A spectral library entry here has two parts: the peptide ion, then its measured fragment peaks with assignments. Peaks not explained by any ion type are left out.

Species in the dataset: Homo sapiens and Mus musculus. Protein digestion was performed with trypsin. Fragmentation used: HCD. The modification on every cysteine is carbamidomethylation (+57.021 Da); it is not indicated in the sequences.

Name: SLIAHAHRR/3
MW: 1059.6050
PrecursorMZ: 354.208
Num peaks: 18
110.071 163 immonium H
112.087 37 immonium R-NH3
173.128 868 a2+
175.119 235 y1+
181.109 37 int AH-CO
201.123 144 b2+
209.103 101 int AH
322.187 52 int IAH
330.178 149 y5-NH3++
338.691 175 y5++
374.209 491 y6++
422.238 117 y7-NH3++
430.751 999 y7++
451.251 37 y3-NH3+
468.278 36 y3+
487.292 96 y8++
522.291 100 y4-NH3+
539.317 39 y4+
Estimated probability: 0.99